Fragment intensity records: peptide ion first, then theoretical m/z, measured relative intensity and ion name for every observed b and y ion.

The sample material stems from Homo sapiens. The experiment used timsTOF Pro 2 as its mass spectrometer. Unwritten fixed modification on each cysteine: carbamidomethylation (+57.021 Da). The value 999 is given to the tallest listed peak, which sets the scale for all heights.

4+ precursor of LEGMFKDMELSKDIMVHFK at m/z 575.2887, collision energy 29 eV
445.234 999 y7^2
509.281 593 y8^2
530.309 618 y4
661.349 576 y5
673.860 677 y11^2
739.381 364 y12^2
774.433 804 y6
796.894 948 y13^2
821.386 508 b7
860.942 550 y14^2
889.460 440 y7
934.476 694 y15^2
1017.555 381 y8
1104.587 550 y9

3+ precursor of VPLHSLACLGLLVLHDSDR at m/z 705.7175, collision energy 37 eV
310.213 523 b3
315.136 999 y5^2
371.678 546 y6^2
447.271 238 b4
492.205 290 y4
496.273 511 b9^2
581.326 604 b11^2
629.264 285 y5
687.402 343 b13^2
718.425 389 b7
742.348 337 y6
834.941 616 y15^2
841.416 314 y7
903.470 569 y16^2
913.503 250 b17^2
954.500 221 y8
971.017 389 b18^2
1008.538 517 y18^2
1048.561 337 b10
1161.645 308 b11
1274.729 52 b12

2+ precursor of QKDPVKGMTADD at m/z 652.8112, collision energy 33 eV
320.109 821 y3
372.188 752 b3
421.157 702 y4
568.309 999 b5
609.218 554 y6
696.404 890 b6
737.313 732 y7
753.425 663 b7
836.382 653 y8
933.435 574 y9
985.514 109 b9
1048.462 890 y10
1056.551 99 b10
1171.578 712 b11
1176.557 594 y11

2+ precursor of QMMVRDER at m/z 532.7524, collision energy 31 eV
304.162 985 y2
391.147 455 b3
419.188 326 y3
575.290 401 y4
761.343 999 b6
805.398 510 y6
890.386 326 b7
936.439 401 y7

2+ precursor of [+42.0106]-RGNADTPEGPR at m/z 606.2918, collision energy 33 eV
272.172 671 y2
458.236 128 y4
754.348 999 b7
940.412 985 b9
956.443 771 y9

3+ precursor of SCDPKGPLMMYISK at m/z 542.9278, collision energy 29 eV
248.070 487 b2
347.229 681 y3
363.097 506 b3
371.663 156 b7^2
510.292 480 y4
520.269 726 y9^2
584.317 610 y10^2
632.843 947 y11^2
641.333 525 y5
645.266 156 b6
690.357 610 y12^2
742.319 285 b7
770.372 350 y13^2
772.373 324 y6
855.403 422 b8
885.457 999 y7
982.510 324 y8
986.443 285 b9
1039.531 402 y9
1117.484 324 b10
1280.547 253 b11

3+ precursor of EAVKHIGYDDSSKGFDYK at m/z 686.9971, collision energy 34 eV
310.176 914 y2
422.714 445 y7^2
449.743 485 b8^2
466.230 270 y8^2
523.743 425 y9^2
564.770 495 b10^2
581.257 709 y10^2
608.286 425 b11^2
629.293 524 y5
651.802 420 b12^2
662.788 395 y11^2
678.393 380 b6
691.299 595 y12^2
715.849 405 b13^2
747.841 644 y13^2
757.388 155 y6
816.370 290 y14^2
817.894 544 b15^2
844.420 350 y7
875.408 999 b16^2
880.418 285 y15^2
898.478 255 b8
929.952 205 y16^2
931.452 245 y8
956.939 315 b17^2
1013.505 125 b9
1046.479 230 y9
1128.532 340 b10
1161.506 575 y10
1302.596 230 b12
1324.569 200 y11
1381.591 350 y12

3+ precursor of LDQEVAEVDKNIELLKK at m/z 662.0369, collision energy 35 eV
275.208 333 y2
357.177 451 b3
486.219 548 b4
550.837 465 y9^2
600.372 493 y10^2
630.419 298 y5
664.893 389 y11^2
700.411 618 y12^2
749.946 680 y13^2
814.467 506 y14^2
857.545 250 y7
878.496 999 y15^2
936.010 777 y16^2
1100.667 305 y9
1127.558 160 b10

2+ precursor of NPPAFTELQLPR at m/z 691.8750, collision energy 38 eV
755.441 822 y6
856.489 999 y7
998.494 759 b9
1003.557 544 y8
1074.594 531 y9
1171.647 708 y10